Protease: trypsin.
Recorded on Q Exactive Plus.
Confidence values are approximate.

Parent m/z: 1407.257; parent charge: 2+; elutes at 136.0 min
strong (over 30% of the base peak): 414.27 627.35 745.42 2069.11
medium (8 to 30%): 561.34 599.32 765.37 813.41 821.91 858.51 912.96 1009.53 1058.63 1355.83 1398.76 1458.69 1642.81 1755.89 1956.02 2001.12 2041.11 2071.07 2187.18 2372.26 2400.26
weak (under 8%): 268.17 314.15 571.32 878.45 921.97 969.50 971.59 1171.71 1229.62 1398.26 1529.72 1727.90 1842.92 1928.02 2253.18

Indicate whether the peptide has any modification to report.
Modifications to report: none.

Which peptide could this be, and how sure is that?
ILREDGEPVGYNDALISILPSFPGIK
Confidence: secure, 99%
Other candidates: nothing close

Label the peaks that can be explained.
PGI internal: 268.17
y4: 414.27
y5: 561.34
PSFPGI internal: 599.32
b5: 627.35
y7: 745.42
b14²⁺: 765.37
b7: 813.41
b15²⁺: 821.91
y8: 858.51
b16²⁺: 878.45
b17-H2O²⁺: 912.96
b17²⁺: 921.97
b18-H2O²⁺: 969.50
y9: 971.59
b9: 1009.53
y10: 1058.63
y11: 1171.71
b11: 1229.62
y13: 1355.83
parent-H2O²⁺: 1398.26
parent-H2O²⁺ 13C: 1398.76
b13: 1458.69
b14: 1529.72
b15: 1642.81
a16: 1727.90
b16: 1755.89
b17: 1842.92
a18: 1928.02
b18: 1956.02
y19: 2001.12
a19: 2041.11
b19: 2069.11
y21: 2187.18
b21: 2253.18
a22: 2372.26
b22: 2400.26

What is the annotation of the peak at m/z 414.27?
The m/z 414.27 peak is y4, meaning the last 4 residues (PGIK), charge 1+.

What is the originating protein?
Putative acetyl-CoA carboxylase biotin-containing subunit (BLP2, Q8GRT9), residues 235 to 260; it is shared, with other genes numbering 1.

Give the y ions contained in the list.
y4, y5, y7, y8, y9, y10, y11, y13, y19 and y21.